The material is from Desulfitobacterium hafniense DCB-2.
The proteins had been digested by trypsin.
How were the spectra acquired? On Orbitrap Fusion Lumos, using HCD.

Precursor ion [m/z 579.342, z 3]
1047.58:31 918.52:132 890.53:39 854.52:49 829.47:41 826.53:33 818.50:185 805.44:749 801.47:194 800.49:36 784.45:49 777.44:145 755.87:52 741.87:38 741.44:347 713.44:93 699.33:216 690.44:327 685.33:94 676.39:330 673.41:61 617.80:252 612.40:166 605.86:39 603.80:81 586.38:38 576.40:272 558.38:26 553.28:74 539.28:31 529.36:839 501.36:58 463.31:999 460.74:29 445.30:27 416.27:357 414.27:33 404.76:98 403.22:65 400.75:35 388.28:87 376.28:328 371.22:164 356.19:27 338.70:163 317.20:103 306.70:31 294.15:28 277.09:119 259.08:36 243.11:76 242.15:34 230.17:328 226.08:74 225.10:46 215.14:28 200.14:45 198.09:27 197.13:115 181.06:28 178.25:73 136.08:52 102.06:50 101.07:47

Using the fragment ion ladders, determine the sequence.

The precursor's neutral mass is 1735.004 Da, given m/z 579.342 and charge 3+.

Take water plus a proton (19.018) as the start and read the y series from the C-terminus:
y1 376.28: +357.26 = K(+229.16)
y2 463.31: +87.03 = S
y3 576.40: +113.09 = L/I
y4 690.44: +114.04 = N
y5 818.50: +128.06 = Q
Delta (MH+ - last y): 917.51 = a gap (residues unknown)

b ions: N-terminus first, starting mass one proton (1.007):
b1 317.20: +316.19 = S with the terminal +229.16
b2 416.27: +99.07 = V
b3 529.36: +113.09 = L/I
b4 676.39: +147.03 = M(+15.99)
b5 805.44: +129.05 = E
b6 918.52: +113.08 = L/I

Peptide: (tmt)-SVLM(ox)EIQNLSK(tmt) | calculated mass: 1734.996 Da. Note that the steps do not separate L from I.

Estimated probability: 99%
Explained peaks: [(376.28, "y(1)"), (463.31, "y(2)"), (576.40, "y(3)"), (690.44, "y(4)"), (818.50, "y(5)"), (403.22, "y(8) 3+"), (317.20, "b(1)"), (416.27, "b(2)"), (529.36, "b(3)"), (676.39, "b(4)"), (805.44, "b(5)"), (918.52, "b(6)"), (445.30, "y(2)-H2O"), (558.38, "y(3)-H2O"), (673.41, "y(4)-NH3"), (800.49, "y(5)-H2O"), (801.47, "y(5)-NH3"), (400.75, "y(5)-H2O 2+"), (612.40, "b(4)-CH4SO"), (741.44, "b(5)-CH4SO"), (854.52, "b(6)-CH4SO"), (388.28, "a(2)"), (501.36, "a(3)"), (777.44, "a(5)"), (890.53, "a(6)"), (242.15, "internal IQ"), (243.11, "internal QN"), (259.08, "internal M(ox)E-H2O"), (277.09, "internal M(ox)E"), (356.19, "internal IQN"), (101.07, "imm Q"), (102.06, "imm E"), (230.17, "tag ion")]